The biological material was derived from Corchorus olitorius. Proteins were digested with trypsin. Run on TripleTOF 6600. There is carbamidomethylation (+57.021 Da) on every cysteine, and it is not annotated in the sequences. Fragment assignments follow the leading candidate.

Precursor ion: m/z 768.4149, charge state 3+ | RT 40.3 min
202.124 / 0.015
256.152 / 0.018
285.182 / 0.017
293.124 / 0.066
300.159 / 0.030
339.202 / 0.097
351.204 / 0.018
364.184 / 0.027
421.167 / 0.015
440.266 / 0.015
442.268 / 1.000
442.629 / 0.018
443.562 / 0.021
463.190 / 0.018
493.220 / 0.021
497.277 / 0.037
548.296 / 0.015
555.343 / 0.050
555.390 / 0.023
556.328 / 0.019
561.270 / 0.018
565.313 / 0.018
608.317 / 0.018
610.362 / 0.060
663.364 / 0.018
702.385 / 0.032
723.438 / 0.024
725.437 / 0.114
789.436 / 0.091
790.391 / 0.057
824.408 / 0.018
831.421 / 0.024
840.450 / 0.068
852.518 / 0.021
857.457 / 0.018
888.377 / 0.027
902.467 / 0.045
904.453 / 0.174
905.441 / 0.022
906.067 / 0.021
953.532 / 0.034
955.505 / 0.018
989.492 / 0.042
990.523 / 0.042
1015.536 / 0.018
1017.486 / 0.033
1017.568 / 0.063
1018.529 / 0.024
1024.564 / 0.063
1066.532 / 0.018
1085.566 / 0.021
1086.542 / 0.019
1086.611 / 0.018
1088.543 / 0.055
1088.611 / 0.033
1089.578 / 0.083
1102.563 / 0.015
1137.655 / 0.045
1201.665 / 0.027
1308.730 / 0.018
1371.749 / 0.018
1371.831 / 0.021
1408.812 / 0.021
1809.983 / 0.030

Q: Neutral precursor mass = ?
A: 2302.223 Da; that is (m/z − 1.00728) times 3.

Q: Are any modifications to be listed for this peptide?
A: Yes; oxidation on M16.

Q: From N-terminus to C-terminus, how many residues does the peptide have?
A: Residue count: 21.

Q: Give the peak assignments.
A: 442.268 y4, 555.343 y5 +I, 702.385 y6 +M(ox), 789.436 y7 +S, 904.453 y8 +D, 1017.568 y9 +I, 1088.543 y10 +A, 1201.665 y11 +I, 1371.749 y13 +GL, 857.457 y16 2+ +LQT, 364.184 b3 +SIY, 493.220 b4 +E, 831.421 b7 +PLQ, 989.492 b9 +TG, 1102.563 b10 +L, 840.450 y8-CH4SO, 953.532 y9-CH4SO, 1024.564 y10-CH4SO, 1137.655 y11-CH4SO, 1408.812 y14-CH4SO, 1085.566 b10-NH3, 339.202 internal PLQ, 905.441 y8 isotope

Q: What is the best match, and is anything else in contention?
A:
1. SIYEPLQTGLIAIDSM(ox)IPIGR (secure, 99%)

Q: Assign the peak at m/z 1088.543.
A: Ion y10 is the peak at m/z 1088.543: the last 10 residues (AIDSMIPIGR), charge 1+.

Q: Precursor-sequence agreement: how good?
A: The error is -0.6 ppm, given a calculated m/z of 768.4154.

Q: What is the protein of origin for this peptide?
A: ATP synthase subunit alpha, chloroplastic (atpA, A0A517LRV9), residues 142 to 162; it is shared, with other genes numbering 1.

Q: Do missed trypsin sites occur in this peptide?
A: None present.